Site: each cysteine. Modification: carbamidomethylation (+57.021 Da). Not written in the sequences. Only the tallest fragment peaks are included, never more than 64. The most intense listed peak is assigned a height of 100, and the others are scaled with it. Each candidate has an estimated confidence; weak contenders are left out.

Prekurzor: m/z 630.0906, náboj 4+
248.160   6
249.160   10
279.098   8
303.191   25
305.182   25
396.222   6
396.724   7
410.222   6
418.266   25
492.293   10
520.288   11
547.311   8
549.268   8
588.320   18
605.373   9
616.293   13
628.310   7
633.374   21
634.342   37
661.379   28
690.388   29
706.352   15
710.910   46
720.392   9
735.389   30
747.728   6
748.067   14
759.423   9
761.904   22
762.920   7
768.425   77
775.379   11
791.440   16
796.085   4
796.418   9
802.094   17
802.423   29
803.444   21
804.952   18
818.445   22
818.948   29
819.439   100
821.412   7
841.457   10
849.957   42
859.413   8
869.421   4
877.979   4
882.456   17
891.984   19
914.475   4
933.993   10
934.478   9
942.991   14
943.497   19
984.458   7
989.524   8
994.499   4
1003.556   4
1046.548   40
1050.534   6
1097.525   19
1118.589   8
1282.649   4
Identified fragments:
m/z 248.160: y2
m/z 305.182: y3
m/z 418.266: y4
m/z 547.311: y5
m/z 634.342: y6
m/z 735.389: y7
m/z 882.456: y8
m/z 661.379: y12++
m/z 710.910: y13++
m/z 768.425: y14++
m/z 849.957: y15++
m/z 914.475: y16++
m/z 942.991: y17++
m/z 747.728: y20+++
m/z 802.094: y21+++
m/z 520.288: b4
m/z 633.374: b5
m/z 690.388: b6
m/z 819.439: b7
m/z 410.222: b7++
m/z 1097.525: b9
m/z 549.268: b9++
m/z 761.904: b13++
m/z 818.445: b14++
m/z 891.984: b15++
m/z 1050.534: b18++
m/z 759.423: y14-H2O++
m/z 934.478: y17-NH3++
m/z 933.993: b16-NH3++
m/z 249.160: a2
m/z 492.293: a4
m/z 605.373: a5
m/z 791.440: a7
m/z 279.098: int(YD)
m/z 748.067: y20+++ iso1
m/z 802.423: y21+++ iso1
m/z 818.948: b14++ iso1
m/z 943.497: y17++ iso1
Candidates:
#1 LYRSIGEYDVLRGIFTSEIGTK: secure, 99%
PTMs: none; Calculated mass: 2516.3275 Da; Precursor error: +2.3 ppm; Explained intensity: 75%; Bonds covered: 17 of 21; Residues whose order the peaks leave open: R3-S4, L11-G13, T21-K22

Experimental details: Source organism: Homo sapiens. Recorded for this sample: strain: U2OS; treatment: hydroxyurea; time: 2 h; extract: His10-SUMO-2 conjugate purification (denaturing). The proteins had been digested by trypsin. Dissociation method: HCD.